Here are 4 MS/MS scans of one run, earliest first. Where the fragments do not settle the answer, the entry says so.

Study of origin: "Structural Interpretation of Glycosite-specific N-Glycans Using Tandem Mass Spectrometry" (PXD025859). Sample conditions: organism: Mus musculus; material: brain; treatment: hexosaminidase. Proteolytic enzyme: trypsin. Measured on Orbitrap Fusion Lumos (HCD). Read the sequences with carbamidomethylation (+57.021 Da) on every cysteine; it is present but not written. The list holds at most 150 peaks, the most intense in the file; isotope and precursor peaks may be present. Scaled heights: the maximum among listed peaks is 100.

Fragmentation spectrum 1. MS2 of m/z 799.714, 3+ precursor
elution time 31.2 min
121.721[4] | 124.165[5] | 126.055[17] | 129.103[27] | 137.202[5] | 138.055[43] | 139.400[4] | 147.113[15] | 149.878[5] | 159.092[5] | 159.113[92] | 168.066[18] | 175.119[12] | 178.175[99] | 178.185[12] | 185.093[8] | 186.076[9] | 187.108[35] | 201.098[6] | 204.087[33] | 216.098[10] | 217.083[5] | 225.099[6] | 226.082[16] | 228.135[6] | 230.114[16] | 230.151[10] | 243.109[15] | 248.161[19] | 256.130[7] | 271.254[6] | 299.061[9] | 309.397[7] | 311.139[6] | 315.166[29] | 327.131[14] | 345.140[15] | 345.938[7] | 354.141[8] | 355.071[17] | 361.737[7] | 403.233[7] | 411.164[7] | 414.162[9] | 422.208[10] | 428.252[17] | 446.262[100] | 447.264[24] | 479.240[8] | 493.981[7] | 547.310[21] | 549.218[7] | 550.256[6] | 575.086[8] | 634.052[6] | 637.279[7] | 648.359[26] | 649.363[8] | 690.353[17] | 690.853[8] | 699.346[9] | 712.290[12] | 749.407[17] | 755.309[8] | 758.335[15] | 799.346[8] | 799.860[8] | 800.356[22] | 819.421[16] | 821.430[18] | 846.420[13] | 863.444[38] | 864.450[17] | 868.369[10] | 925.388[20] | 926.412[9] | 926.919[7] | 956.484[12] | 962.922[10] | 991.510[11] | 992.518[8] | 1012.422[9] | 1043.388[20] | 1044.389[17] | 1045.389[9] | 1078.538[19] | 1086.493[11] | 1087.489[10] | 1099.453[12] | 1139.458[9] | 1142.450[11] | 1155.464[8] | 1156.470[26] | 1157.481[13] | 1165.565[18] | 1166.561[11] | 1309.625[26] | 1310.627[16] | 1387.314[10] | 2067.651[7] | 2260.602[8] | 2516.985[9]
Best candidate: SVQTN[+0.9840]SVQNQGSSSQNTTTPTTK isolated at M+1
Confidence: 70%
Other candidates: SVQTNSVQ[+0.9840]NQGSSSQNTTTPTTK isolated at M+1 (15%); anything else (15%)
Measured neutral mass: 2396.120 Da (M+1 peak)
Assigned peaks for the first candidate: 129.10 (y(1)-18) | 147.11 (y(1)) | 159.11 (a(2)) | 187.11 (b(2)) | 230.15 (y(2)-18) | 248.16 (y(2)) | 315.17 (b(3)) | 327.13 (int QTN[+0.9840]-18) | 345.14 (int QTN[+0.9840]) | 428.25 (y(4)-18) | 446.26 (y(4)) | 447.26 (y(4) M+1) | 547.31 (y(5)) | 648.36 (y(6)) | 649.36 (y(6) M+1) | 749.41 (y(7)) | 846.42 (y(8)-17) | 863.44 (y(8)) | 864.45 (y(8) M+1) | 991.51 (y(9)) | 992.52 (y(9) M+1) | 1078.54 (y(10)) | 1165.57 (y(11)) | 1166.56 (y(11) M+1) | 1309.63 (y(13)) | 1310.63 (y(13) M+1)

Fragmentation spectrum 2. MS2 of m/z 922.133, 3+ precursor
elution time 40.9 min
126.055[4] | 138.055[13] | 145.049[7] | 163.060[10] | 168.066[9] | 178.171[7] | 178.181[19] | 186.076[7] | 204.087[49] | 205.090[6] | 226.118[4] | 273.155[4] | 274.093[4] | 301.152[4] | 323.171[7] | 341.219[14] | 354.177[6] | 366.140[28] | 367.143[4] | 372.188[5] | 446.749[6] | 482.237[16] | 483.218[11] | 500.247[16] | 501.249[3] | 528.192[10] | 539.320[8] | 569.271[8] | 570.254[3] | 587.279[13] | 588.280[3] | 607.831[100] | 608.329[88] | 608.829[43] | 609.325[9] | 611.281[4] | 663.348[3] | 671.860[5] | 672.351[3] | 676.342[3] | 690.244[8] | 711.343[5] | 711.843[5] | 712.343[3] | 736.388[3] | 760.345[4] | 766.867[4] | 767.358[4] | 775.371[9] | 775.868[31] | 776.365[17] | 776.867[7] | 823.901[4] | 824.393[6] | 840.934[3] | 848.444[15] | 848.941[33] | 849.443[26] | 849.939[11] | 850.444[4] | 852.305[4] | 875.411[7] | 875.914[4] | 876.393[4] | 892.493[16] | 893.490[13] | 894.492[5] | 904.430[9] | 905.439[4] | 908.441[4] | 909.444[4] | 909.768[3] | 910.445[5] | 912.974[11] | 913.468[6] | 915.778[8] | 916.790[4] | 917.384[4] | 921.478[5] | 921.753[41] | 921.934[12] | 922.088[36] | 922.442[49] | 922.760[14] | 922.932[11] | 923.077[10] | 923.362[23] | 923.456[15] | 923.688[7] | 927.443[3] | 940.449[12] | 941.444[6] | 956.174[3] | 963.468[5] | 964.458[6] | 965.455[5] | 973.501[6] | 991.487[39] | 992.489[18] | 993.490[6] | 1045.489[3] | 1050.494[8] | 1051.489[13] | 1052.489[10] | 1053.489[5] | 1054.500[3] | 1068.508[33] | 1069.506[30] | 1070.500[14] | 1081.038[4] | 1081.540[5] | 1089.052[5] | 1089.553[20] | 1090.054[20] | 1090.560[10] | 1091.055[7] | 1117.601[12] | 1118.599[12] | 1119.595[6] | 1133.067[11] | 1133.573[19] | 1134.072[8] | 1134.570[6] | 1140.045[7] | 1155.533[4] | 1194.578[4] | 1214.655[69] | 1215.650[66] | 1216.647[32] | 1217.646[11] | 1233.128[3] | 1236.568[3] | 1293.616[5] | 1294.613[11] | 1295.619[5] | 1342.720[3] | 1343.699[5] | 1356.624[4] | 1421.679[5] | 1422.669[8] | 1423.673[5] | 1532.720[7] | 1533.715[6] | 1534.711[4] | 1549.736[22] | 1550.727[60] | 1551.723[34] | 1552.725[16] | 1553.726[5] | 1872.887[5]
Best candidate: GSGVAQSPQQQPQQQ[+0.9840]PPQPQQPTPPK
Confidence: 80%
Other candidates: GSGVAQSPQQQPQQQPPQPQQPTPPK isolated at M+1 (10%); GSGVAQSPQQQPQQ[+0.9840]QPPQPQQPTPPK (5%)
Measured neutral mass: 2763.377 Da
Assigned peaks for the first candidate: 226.12 (int PQ) | 273.16 (a(4)) | 301.15 (b(4)) | 323.17 (int PPQ) | 341.22 (y(3)) | 354.18 (b(5)-18) | 372.19 (b(5)) | 446.75 (y(8)^2) | 482.24 (b(6)-18) | 483.22 (b(6)-17) | 500.25 (b(6)) | 501.25 (b(6) M+1) | 539.32 (y(5)) | 569.27 (b(7)-18) | 570.25 (b(7)-17) | 587.28 (b(7)) | 588.28 (b(7) M+1) | 607.83 (y(11)^2) | 608.33 (y(11)^2 M+1) | 608.83 (y(11)^2 M+2) | 609.33 (y(11)^2 M+3) | 663.35 (y(12)-18^2) | 672.35 (y(12)^2) | 676.34 (int PPQPQQ) | 736.39 (y(13)^2) | 848.94 (y(15)^2) | 849.44 (y(15)^2 M+1) | 849.94 (y(15)^2 M+2) | 850.44 (y(15)^2 M+3) | 892.49 (y(8)) | 893.49 (y(8) M+1) | 894.49 (y(8) M+2) | 912.97 (y(16)^2) | 913.47 (y(16)^2 M+1) | 940.45 (b(10)) | 1050.49 (b(11)-18) | 1051.49 (b(11)-17) | 1052.49 (b(11)-17 M+1) | 1053.49 (b(11)-17 M+2) | 1054.50 (b(11)-17 M+3) | 1068.51 (b(11)) | 1069.51 (b(11) M+1) | 1081.04 (y(19)-17^2) | 1081.54 (y(19)-17^2 M+1) | 1089.55 (y(19)^2) | 1090.05 (y(19)^2 M+1) | 1090.56 (y(19)^2 M+2) | 1091.06 (y(19)^2 M+3) | 1117.60 (y(10)) | 1118.60 (y(10) M+1) | 1119.60 (y(10) M+2) | 1133.07 (y(20)^2) | 1133.57 (y(20)^2 M+1) | 1134.07 (y(20)^2 M+2) | 1134.57 (y(20)^2 M+3) | 1214.66 (y(11)) | 1215.65 (y(11) M+1) | 1216.65 (y(11) M+2) | 1217.65 (y(11) M+3) | 1293.62 (b(13)) | 1343.70 (y(12)) | 1421.68 (b(14)) | 1532.72 (b(15)-18) | 1533.72 (b(15)-18 M+1) | 1534.71 (b(15)-18 M+2) | 1550.73 (b(15)) | 1551.72 (b(15) M+1) | 1552.73 (b(15) M+2) | 1553.73 (b(15) M+3) | 1872.89 (b(18))

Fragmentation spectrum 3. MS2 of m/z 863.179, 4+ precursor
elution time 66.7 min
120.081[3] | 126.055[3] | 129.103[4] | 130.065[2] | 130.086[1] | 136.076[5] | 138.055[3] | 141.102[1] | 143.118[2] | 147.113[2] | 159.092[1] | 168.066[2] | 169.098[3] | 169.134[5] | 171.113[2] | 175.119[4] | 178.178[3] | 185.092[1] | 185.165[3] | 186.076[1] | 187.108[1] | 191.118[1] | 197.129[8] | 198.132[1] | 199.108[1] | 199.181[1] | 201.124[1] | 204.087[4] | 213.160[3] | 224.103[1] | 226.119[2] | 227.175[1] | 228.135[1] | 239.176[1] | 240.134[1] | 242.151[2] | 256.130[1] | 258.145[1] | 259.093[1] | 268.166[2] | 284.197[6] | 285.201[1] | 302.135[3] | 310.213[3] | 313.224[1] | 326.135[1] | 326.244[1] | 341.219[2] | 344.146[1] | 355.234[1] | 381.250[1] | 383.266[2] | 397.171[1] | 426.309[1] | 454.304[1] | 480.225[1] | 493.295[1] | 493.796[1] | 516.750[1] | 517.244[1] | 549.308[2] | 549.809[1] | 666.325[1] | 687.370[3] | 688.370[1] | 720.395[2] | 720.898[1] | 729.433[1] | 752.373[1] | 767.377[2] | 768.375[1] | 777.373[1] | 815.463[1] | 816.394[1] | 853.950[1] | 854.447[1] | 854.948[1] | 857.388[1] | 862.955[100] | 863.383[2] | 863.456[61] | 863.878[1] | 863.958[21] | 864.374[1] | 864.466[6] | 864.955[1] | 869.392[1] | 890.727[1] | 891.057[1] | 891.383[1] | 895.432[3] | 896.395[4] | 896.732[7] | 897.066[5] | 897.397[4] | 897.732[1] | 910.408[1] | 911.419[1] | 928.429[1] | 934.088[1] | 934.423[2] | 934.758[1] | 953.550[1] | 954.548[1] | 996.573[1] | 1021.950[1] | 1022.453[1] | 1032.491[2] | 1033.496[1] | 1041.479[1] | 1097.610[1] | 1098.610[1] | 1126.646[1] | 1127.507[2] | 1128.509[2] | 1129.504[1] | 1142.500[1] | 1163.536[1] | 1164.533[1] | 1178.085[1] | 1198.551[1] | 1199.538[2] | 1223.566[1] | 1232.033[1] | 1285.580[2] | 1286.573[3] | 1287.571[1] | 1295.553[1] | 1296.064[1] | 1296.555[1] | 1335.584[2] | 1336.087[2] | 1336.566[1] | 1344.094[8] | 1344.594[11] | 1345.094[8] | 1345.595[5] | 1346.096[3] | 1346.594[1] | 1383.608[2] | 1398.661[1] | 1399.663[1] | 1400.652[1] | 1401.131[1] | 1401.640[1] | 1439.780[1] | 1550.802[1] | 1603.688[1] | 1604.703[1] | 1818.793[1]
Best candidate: GIIVAPVLPGAYQQSHSQGYGYMHQTSVSSMR
Confidence: 99%
Other candidates: n/a
Cleavages seen: 17 of 31; Measured neutral mass: 3448.687 Da
Assigned peaks: 136.08 (Y immonium) | 143.12 (a(2)) | 171.11 (b(2)) | 175.12 (y(1)) | 226.12 (int PGA) | 268.17 (int VAP) | 284.20 (b(3)) | 285.20 (b(3) M+1) | 310.21 (int PVL) | 326.24 (int IIV) | 381.25 (int IVAP) | 383.27 (b(4)) | 426.31 (a(5)) | 454.30 (b(5)) | 480.23 (y(4)) | 516.75 (y(9)^2) | 517.24 (int PGAYQ) | 666.33 (y(6)) | 767.38 (y(7)) | 768.38 (y(7) M+1) | 857.39 (y(15)-18^2) | 895.43 (y(8)) | 896.40 (y(24)^3) | 896.73 (y(24)^3 M+1) | 897.07 (y(24)^3 M+2) | 897.40 (y(24)^3 M+3) | 934.09 (y(25)^3) | 934.42 (y(25)^3 M+1) | 934.76 (y(25)^3 M+2) | 1021.95 (y(18)^2) | 1022.45 (y(18)^2 M+1) | 1032.49 (y(9)) | 1033.50 (y(9) M+1) | 1163.54 (y(10)) | 1164.53 (y(10) M+1) | 1286.57 (y(23)-18^2) | 1335.58 (y(24)-17^2) | 1336.09 (y(24)-17^2 M+1) | 1344.09 (y(24)^2) | 1344.59 (y(24)^2 M+1) | 1345.09 (y(24)^2 M+2) | 1345.60 (y(24)^2 M+3) | 1383.61 (y(12)) | 1603.69 (y(14)) | 1604.70 (y(14) M+1) | 1818.79 (y(16))

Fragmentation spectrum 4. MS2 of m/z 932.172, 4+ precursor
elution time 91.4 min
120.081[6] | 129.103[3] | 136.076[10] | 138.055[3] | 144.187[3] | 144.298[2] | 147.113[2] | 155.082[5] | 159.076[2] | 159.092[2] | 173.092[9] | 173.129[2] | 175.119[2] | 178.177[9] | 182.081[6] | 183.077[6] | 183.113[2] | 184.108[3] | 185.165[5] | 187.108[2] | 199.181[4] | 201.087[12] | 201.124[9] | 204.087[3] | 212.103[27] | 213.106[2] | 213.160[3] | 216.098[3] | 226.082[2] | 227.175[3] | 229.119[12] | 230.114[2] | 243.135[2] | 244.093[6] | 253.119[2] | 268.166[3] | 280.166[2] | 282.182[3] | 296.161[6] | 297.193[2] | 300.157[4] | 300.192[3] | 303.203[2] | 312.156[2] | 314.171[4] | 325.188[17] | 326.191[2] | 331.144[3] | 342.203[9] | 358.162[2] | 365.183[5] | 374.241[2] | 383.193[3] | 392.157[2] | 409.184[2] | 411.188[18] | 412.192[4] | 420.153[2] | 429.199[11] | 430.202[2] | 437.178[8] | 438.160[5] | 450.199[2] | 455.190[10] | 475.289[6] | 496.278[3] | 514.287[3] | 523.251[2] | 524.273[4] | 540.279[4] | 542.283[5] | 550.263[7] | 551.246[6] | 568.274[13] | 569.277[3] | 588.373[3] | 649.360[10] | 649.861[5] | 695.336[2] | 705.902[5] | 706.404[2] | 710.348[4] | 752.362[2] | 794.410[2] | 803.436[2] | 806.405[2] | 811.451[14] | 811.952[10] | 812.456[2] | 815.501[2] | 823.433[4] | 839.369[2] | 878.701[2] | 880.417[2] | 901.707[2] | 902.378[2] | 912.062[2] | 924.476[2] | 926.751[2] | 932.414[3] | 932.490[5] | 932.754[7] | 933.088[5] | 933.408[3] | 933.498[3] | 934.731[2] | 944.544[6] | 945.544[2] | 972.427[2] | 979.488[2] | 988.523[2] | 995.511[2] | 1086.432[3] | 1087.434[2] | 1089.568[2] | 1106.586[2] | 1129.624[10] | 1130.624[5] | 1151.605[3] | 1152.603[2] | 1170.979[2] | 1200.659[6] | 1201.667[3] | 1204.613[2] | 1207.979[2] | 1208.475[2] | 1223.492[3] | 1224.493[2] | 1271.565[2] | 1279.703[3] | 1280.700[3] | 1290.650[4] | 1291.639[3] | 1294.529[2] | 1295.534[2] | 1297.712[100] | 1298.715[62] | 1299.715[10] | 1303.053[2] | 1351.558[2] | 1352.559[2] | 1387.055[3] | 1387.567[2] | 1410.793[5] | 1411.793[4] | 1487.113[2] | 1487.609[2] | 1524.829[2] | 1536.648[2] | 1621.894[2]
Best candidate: EALDIIVSLLDEHGQGGNYYEDAHSCHSFQSAY
Confidence: 90%
Other candidates: n/a
Cleavages seen: 11 of 32; Measured neutral mass: 3724.659 Da
Assigned peaks: 120.08 (F immonium) | 136.08 (Y immonium) | 173.09 (a(2)) | 182.08 (y(1)) | 183.08 (b(2)-18) | 201.09 (b(2)) | 253.12 (y(2)) | 296.16 (b(3)-18) | 314.17 (b(3)) | 411.19 (b(4)-18) | 412.19 (b(4)-18 M+1) | 429.20 (b(4)) | 430.20 (b(4) M+1) | 450.20 (y(4)-18) | 514.29 (a(5)) | 524.27 (b(5)-18) | 542.28 (b(5)) | 839.37 (y(7)) | 1086.43 (y(9)) | 1087.43 (y(9) M+1) | 1207.98 (y(21)^2) | 1208.48 (y(21)^2 M+1) | 1223.49 (y(10)) | 1224.49 (y(10) M+1) | 1294.53 (y(11)) | 1295.53 (y(11) M+1)